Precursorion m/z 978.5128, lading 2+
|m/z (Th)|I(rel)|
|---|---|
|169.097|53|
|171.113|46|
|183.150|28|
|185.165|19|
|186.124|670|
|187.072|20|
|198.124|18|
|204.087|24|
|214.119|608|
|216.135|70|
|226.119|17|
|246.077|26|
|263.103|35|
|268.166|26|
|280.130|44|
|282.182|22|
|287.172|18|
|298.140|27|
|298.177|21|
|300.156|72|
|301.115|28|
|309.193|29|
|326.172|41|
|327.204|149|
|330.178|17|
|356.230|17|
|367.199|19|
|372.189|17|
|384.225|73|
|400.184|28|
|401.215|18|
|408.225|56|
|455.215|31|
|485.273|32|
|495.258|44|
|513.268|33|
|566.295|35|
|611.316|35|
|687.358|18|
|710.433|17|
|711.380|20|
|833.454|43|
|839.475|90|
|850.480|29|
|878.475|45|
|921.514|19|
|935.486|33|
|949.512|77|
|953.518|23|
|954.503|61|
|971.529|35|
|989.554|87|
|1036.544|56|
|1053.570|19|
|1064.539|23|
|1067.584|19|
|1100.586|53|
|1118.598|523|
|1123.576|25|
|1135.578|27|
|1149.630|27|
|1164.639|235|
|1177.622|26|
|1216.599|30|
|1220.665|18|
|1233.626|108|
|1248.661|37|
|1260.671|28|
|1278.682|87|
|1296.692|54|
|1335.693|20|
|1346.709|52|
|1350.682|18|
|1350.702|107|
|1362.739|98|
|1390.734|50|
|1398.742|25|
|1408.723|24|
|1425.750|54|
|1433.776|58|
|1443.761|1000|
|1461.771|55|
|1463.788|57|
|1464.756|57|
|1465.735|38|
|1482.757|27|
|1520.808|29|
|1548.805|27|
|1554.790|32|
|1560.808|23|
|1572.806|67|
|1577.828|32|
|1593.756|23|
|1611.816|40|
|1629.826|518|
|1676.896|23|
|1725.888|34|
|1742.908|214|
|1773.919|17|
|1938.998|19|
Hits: {"NVIGEPIDERGPIASKNF": "very strong"}
Mods: none | Molecular formula: C86H138N24O28 | Precursor mass error: -0.1 ppm | Intensity explained: 75% | Bond coverage: 13 of 17 | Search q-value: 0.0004 | From protein: ATP synthase subunit beta, mitochondrial (atp-2, P46561) | Species: Caenorhabditis elegans | Termini: one end was not made by the enzyme | Stretches of unproven order: N1-V2, G11-I13, N17-F18
Fragment ions: {"int IG": 171.11, "a2": 186.12, "int GE": 187.07, "int SK-H2O": 198.12, "b2": 214.12, "int SK": 216.14, "y2-NH3": 263.10, "int GPI": 268.17, "y2": 280.13, "int PIA": 282.18, "int ASK": 287.17, "int IGE": 300.16, "b3-H2O": 309.19, "int PID": 326.17, "b3": 327.20, "int SKN": 330.18, "a4": 356.23, "b4-NH3": 367.20, "b4": 384.23, "int ASKN": 401.22, "y3": 408.23, "int EPID": 455.22, "a5": 485.27, "y4": 495.26, "b5": 513.27, "y5": 566.30, "int PIDER": 611.32, "b13-NH3++": 687.36, "y8": 833.45, "y9": 989.55, "y10-H2O": 1100.59, "y10": 1118.60, "b10": 1123.58, "y11-NH3": 1216.60, "y11": 1233.63, "y12": 1346.71, "a13": 1362.74, "b13": 1390.73, "y13-H2O": 1425.75, "a14": 1433.78, "y13": 1443.76, "b14": 1461.77, "a15": 1520.81, "b15": 1548.81, "y14-H2O": 1554.79, "y14": 1572.81, "y15-H2O": 1611.82, "y15": 1629.83, "b16": 1676.90, "y16-NH3": 1725.89, "y16": 1742.91, "b17-NH3": 1773.92}

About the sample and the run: The sample was taken from Caenorhabditis elegans. Recorded for this sample: strain: syp-4::ha(ie29); gfp::cosa-1(meIs8); genotype: HA-tagged SYP-4, GFP-tagged COSA-1; material: meiotic nuclei from germline; time: young adult (48 hours after L1); medium: peptone-enriched nematode growth medium with E. coli OP50; treatment: bait: anti-HA antibody (SYP-4::HA); extract: anti-HA immunoprecipitation, in-gel digestion. Proteins were proteolysed with chymotrypsin.